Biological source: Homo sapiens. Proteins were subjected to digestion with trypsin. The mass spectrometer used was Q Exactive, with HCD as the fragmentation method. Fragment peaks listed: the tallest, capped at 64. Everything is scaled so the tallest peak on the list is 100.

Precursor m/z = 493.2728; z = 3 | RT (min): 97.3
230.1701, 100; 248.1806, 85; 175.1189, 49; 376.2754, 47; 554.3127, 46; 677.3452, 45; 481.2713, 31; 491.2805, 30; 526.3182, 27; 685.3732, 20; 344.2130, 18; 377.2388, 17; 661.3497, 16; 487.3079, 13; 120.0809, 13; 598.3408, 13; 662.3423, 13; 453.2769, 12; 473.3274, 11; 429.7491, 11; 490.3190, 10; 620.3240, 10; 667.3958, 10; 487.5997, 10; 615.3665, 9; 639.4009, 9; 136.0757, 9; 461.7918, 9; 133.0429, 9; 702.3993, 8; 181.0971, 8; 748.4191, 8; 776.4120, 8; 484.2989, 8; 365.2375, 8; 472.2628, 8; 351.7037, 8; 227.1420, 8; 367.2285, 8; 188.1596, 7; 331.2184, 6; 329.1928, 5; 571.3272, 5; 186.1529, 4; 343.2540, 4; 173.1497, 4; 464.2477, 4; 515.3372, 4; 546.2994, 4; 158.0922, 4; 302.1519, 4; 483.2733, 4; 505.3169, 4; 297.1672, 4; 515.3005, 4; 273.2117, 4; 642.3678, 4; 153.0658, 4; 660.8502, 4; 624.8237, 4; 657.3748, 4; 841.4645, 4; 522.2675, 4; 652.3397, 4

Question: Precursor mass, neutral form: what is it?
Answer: 1476.797 Da, which is the difference m/z − 1.00728 multiplied by 3.

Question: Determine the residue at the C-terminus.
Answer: Arginine, R.

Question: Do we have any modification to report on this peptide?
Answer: Yes, the following: a TMT 6/10/11-plex tag on the N-terminus.

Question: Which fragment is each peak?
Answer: {"y1": 175.1189, "y2": 331.2184, "y5": 615.3665, "y6": 702.3993, "y6^2": 351.7037, "y8^2": 429.7491, "b1": 377.2388, "b2": 491.2805, "b3": 620.3240, "b4": 677.3452, "b5": 776.4120, "y1-NH3": 158.0922, "y4-NH3": 484.2989, "y5-NH3": 598.3408, "y6-NH3": 685.3732, "y8-NH3": 841.4645, "a5": 748.4191, "prec-NH3^3": 487.5997, "imm F": 120.0809, "whole tag": 230.1701}

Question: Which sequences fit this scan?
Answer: [+229.1629]-FNEGVSNAVRR, confident, 99%

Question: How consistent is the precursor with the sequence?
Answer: Theory gives m/z 493.2739; the error is then -2.3 ppm.

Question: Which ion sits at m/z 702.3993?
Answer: The signal at m/z 702.3993 is annotated y6: the last 6 residues (SNAVRR), charge 1+.

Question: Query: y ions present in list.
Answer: y1, y2, y5, y6 and y8.